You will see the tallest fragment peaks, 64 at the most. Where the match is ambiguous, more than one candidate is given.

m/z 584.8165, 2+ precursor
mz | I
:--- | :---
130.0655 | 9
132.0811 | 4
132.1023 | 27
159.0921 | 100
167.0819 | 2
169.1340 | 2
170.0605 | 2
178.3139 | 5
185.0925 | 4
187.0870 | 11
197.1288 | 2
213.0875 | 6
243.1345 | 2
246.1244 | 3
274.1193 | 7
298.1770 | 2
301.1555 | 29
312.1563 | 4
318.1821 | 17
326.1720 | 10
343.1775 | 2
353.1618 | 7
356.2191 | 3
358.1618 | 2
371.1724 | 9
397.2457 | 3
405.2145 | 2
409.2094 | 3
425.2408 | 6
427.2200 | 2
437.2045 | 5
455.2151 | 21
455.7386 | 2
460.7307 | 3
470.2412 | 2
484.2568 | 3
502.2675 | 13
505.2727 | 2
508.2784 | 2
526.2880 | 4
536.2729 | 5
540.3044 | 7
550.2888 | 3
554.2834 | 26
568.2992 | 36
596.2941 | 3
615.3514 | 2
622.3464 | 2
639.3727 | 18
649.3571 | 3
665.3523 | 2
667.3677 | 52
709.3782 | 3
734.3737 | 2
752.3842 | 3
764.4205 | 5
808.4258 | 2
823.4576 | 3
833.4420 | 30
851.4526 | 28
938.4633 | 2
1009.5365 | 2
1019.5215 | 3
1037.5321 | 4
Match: VPDLELPSWL
Match probability: 0.98
Mods: none; Precursor mass error: +0.7 ppm; Matched intensity: 82%; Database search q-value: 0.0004; Taxon: Homo sapiens; Measured neutral mass: 1167.618 Da; Termini: one end was not made by the enzyme
Marked peaks:
  132.10 y1
  159.09 imm(W)
  167.08 internal-PS-H2O
  169.13 a2
  185.09 internal-PS
  197.13 b2
  213.09 internal-PD
  243.13 internal-LE
  246.12 internal-SW-CO
  274.12 internal-SW
  298.18 internal-LPS
  312.16 b3
  318.18 y2
  326.17 internal-PDL
  353.16 internal-PSW-H2O
  356.22 internal-LEL
  358.16 internal-DLE
  371.17 internal-PSW
  397.25 a4
  405.21 y3
  425.24 b4
  427.22 internal-ELPS
  455.22 internal-PDLE
  484.26 y4-H2O
  502.27 y4
  526.29 a5
  536.27 b5-H2O
  554.28 b5
  568.30 internal-PDLEL
  615.35 y5
  639.37 a6
  649.36 b6-H2O
  665.35 internal-PDLELP
  667.37 b6
  764.42 b7
  823.46 a8
  833.44 b8-H2O
  851.45 b8
  1009.54 a9
  1019.52 b9-H2O
  1037.53 b9

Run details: This sample is of Homo sapiens origin. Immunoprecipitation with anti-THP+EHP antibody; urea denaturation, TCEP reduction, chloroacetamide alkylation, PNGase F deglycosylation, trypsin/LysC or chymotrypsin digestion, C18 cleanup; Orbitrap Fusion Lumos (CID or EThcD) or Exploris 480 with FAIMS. Conditions of this sample: method: Orbitrap Fusion Lumos, chymotrypsin digest, EThcD. Enzyme: chymotrypsin. Dissociation method: HCD.